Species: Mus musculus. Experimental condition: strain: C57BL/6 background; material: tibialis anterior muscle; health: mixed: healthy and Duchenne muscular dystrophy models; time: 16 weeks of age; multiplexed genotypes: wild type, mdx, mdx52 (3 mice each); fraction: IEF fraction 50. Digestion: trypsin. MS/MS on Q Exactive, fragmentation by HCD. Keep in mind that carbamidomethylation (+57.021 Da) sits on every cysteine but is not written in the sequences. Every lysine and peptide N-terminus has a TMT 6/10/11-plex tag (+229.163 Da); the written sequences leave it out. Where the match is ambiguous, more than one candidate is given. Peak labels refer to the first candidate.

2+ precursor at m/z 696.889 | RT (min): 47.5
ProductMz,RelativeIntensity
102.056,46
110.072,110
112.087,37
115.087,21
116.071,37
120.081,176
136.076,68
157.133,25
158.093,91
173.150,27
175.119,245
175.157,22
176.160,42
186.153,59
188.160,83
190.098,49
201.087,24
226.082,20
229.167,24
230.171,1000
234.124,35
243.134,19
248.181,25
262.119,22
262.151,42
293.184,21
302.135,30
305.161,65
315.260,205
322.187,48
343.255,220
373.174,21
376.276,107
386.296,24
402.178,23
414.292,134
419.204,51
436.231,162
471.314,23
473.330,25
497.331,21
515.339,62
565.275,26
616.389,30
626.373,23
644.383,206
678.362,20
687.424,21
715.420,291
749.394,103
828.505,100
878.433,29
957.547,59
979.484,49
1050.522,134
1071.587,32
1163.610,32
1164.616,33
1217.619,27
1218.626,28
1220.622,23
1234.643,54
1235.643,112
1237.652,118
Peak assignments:
immonium E 102.056
immonium R-NH3 112.087
immonium F 120.081
y1-NH3 158.093
y1 175.119
int EA 201.087
intact tag 230.171
int NF-CO 234.124
int IE 243.134
int NF 262.119
int ATE 302.135
y2-NH3 305.161
a1 315.260
y2 322.187
b1 343.255
int ATEA 373.174
a2 386.296
b2 414.292
y3-NH3 419.204
y3 436.231
b3-H2O 497.331
b3 515.339
y4 565.275
a4 616.389
b4-H2O 626.373
b4 644.383
y5 678.362
a5 687.424
b5 715.420
y6 749.394
b6 828.505
y7 878.433
b7 957.547
y8 979.484
y9 1050.522
b8 1071.587
Best hit: IATEAIENFR [near certain]
PTMs: only the fixed ones | Molecular formula: C59[13C]4H102N15[15N]O19 | Theoretical neutral mass: 1391.7612 Da | Share of listed intensity explained: 75% | Bond coverage: 9 of 9 | Observed mass: 1391.763 Da